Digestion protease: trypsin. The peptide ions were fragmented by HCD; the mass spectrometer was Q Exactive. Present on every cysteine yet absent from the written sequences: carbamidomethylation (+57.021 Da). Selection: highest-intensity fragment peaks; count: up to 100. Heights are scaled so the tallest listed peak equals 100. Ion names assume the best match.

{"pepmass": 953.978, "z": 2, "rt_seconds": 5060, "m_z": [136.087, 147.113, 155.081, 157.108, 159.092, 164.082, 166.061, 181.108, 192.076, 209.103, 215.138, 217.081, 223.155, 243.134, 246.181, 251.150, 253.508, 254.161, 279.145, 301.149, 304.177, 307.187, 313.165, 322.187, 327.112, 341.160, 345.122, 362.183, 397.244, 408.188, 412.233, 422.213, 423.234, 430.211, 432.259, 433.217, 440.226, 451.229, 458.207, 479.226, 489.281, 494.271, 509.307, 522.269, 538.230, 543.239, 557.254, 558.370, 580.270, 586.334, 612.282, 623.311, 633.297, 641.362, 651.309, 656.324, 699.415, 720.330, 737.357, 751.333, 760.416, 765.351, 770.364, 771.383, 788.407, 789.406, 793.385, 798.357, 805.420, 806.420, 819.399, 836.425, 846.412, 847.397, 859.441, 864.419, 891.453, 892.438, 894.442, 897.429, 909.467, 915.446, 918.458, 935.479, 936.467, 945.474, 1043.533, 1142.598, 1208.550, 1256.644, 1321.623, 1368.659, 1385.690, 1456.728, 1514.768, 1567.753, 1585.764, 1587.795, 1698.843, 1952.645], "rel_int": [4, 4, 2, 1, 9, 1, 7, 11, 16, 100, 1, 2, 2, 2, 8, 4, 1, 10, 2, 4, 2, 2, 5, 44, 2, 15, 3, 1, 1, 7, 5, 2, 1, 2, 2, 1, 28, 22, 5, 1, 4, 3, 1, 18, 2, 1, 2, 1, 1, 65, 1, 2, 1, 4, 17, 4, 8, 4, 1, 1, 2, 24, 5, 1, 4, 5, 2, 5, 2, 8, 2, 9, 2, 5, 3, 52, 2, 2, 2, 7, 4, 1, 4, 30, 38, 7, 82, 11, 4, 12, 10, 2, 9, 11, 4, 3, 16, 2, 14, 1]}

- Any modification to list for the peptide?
  Modifications to report: none.

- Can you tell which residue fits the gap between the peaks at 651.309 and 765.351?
  Taking the difference yields 114.042, in agreement with asparagine (N), residue mass 114.043.

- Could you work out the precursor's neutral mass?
  It is 1905.941 Da, since (m/z − 1.00728) × 2 gives that value.

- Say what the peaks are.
  y1 147.113 | int PG 155.081 | W immonium 159.092 | a2 181.108 | b2 209.103 | int IE-CO 215.138 | int HI-CO 223.155 | int IE 243.134 | y2 246.181 | int HI 251.150 | b3-H2O 304.177 | b3 322.187 | int PSC-H2O 327.112 | int PGW 341.160 | int PSC 345.122 | a4 423.234 | y3 432.259 | b4-H2O 433.217 | int PGWV 440.226 | b4 451.229 | int PSCL 458.207 | y4 489.281 | a5 494.271 | b5 522.269 | y5 586.334 | int PSCLPG 612.282 | a6 623.311 | b6-H2O 633.297 | b6 651.309 | y6 699.415 | a7 737.357 | b7 765.351 | y14++ 793.385 | a8 836.425 | b8-H2O 846.412 | b8-NH3 847.397 | y7 859.441 | b8 864.419 | y16++ 918.458 | y9 1043.533 | y10 1142.598 | y11 1256.644 | b12 1321.623 | y12-NH3 1368.659 | y12 1385.690 | y13 1456.728 | y14-H2O 1567.753 | y14 1585.764 | y15 1698.843

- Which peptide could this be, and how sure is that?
  AHIEAENVPSCLPGWVK
Estimated probability: 0.99

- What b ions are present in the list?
  b2, b3, b4, b5, b6, b7, b8 and b12.

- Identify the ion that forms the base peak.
  m/z: 209.103 | Ion: b2 | Description: the first 2 residues (AH), charge 1+